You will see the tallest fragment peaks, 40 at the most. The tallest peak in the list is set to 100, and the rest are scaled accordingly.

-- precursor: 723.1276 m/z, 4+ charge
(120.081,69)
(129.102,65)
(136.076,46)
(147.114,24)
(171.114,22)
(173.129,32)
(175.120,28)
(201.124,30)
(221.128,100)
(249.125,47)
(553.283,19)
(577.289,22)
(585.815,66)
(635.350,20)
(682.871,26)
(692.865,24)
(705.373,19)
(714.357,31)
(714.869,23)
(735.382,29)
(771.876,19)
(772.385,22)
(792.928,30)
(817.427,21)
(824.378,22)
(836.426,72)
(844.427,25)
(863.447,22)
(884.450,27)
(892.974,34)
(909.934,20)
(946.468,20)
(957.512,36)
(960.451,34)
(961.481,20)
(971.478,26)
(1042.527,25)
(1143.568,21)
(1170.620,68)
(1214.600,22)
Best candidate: M(+15.99)KFQALQNQLSTVDVPKQNQDVVSR
Assignment confidence: 90%
Modifications: oxidation on M1
Formula: C123H205N37O41S
Intensity explained: 49%
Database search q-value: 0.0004
Neutral mass: 2888.481 Da
Ions assigned:
mz,ion
120.081,F immonium
173.129,LS-28 internal
175.120,y1
201.124,LS internal
553.283,b9(2+)
585.815,y10(2+)
635.350,y11(2+)
692.865,y12(2+)
735.382,b6
772.385,b20(3+)
792.928,y14(2+)
817.427,y7
836.426,y15(2+)
863.447,b7
884.450,y16-17(2+)
892.974,y16(2+)
960.451,b8-17
1170.620,y10

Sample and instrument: Enzyme used for proteolysis: trypsin. Peptide fragmentation: HCD.